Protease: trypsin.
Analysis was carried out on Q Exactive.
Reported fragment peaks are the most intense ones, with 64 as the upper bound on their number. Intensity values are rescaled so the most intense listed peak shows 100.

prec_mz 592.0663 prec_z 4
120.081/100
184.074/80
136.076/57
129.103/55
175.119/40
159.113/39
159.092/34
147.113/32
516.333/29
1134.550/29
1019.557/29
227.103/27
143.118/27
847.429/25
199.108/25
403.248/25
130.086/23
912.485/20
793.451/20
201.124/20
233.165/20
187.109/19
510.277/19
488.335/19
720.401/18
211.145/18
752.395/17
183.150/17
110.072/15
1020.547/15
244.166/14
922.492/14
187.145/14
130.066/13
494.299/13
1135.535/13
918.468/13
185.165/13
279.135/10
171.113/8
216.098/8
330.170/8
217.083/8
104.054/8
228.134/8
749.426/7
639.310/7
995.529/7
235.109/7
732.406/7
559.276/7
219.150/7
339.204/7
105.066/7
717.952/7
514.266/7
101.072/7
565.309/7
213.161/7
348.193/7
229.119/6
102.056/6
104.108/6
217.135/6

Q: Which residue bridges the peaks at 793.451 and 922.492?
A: With a residue mass of 129.043, glutamate (E) matches the gap of 129.041.

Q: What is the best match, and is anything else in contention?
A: RVFITDDATDLVPEWLSFIK
Certainty: 99%

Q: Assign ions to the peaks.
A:
102.06 → immonium E
120.08 → b2-NH3^2
129.10 → y1-H2O
130.09 → y1-NH3
147.11 → y1
159.09 → immonium W
348.19 → int LSF
403.25 → b3
488.34 → a4
494.30 → y4
510.28 → y8^2
516.33 → b4
732.41 → b6
793.45 → y6
847.43 → b7
918.47 → b8
922.49 → y7
1019.56 → y8
1134.55 → b10

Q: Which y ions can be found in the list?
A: y1, y4, y6, y7 and y8.

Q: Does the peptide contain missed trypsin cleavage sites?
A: n = 1; after R1.